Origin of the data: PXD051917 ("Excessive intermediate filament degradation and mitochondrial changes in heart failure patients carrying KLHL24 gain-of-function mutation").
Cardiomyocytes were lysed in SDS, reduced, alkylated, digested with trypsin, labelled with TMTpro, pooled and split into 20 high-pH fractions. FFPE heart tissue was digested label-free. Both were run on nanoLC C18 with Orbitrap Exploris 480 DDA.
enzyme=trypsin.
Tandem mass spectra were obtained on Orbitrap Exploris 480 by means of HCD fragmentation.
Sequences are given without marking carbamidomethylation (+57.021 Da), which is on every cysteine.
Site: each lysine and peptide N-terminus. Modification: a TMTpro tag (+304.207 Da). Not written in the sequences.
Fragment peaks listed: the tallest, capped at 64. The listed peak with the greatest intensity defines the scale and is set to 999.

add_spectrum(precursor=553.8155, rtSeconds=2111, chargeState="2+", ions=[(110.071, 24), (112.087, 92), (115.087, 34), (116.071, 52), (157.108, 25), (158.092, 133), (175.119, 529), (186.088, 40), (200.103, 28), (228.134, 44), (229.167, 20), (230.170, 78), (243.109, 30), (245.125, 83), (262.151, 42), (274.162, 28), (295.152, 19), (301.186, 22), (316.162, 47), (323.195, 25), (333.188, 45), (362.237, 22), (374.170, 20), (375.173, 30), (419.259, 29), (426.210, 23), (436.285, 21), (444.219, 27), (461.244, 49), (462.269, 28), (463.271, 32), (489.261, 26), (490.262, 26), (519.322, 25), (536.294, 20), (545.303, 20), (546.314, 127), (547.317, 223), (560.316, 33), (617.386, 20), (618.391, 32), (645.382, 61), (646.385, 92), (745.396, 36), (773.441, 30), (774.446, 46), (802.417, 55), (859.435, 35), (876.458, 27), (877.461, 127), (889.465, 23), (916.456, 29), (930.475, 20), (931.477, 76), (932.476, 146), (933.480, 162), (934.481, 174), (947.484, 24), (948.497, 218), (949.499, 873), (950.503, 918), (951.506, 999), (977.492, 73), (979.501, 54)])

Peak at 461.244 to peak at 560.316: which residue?
With a residue mass of 99.068, valine (V) matches the gap of 99.072.

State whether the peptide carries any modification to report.
No, nothing to report.

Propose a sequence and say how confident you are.
#1 GGQVQASR	firm

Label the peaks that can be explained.
112.09 (R-NH3 immonium), 157.11 (y1-H2O), 158.09 (y1-NH3), 175.12 (y1), 245.13 (y2-NH3), 262.15 (y2), 316.16 (y3-NH3), 333.19 (y3), 362.24 (b1), 419.26 (b2), 444.22 (y4-NH3), 461.24 (y4), 519.32 (a3), 545.30 (parent-NH3^2), 547.32 (b3), 560.32 (y5), 618.39 (a4), 646.39 (b4), 745.40 (y7), 774.45 (b5)

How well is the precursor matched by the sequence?
Calculated m/z 553.8155 implies an error of 0.0 ppm.

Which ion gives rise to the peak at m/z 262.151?
That peak, m/z 262.151, is y2: the last 2 residues (SR), charge 1+.

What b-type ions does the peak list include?
b1, b2, b3, b4 and b5.